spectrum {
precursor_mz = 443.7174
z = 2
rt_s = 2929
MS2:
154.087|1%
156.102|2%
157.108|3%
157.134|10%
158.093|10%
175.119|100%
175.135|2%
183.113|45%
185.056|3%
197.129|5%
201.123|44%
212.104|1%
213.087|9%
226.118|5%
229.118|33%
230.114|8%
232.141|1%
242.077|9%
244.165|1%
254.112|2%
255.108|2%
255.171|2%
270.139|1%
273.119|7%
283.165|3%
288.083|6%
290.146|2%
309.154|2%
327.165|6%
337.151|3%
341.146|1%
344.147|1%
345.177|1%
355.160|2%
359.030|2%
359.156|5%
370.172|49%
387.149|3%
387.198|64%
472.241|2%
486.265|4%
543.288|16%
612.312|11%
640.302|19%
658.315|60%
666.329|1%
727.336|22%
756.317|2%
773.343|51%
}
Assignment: LDS[Formyl]GVPDR (prob. 0.90)
Modified residues: formylation on S3
Molecular formula: C36H59N11O15
Calculated monoisotopic mass: 885.4192 Da
Matched intensity: 75%
Measured neutral mass: 885.420 Da
Marked peaks:
175.12: y1 +R
290.15: y2 +D
387.20: y3 +P
486.27: y4 +V
543.29: y5 +G
658.32: y6 +S[Formyl]
773.34: y7 +D
229.12: b2 +LD
344.15: b3 +S[Formyl]
157.11: y1-H2O
158.09: y1-NH3
273.12: y2-NH3
370.17: y3-NH3
640.30: y6-H2O
756.32: y7-NH3
201.12: a2
197.13: VP internal
213.09: PD internal
288.08: DS[Formyl]G internal
387.15: DS[Formyl]GV internal

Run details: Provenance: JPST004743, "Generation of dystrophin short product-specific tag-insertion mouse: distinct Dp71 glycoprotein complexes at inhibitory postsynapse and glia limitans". The sample was obtained from Mus musculus. Proteins were digested with trypsin. Fragment spectra were generated by HCD and measured on Q Exactive.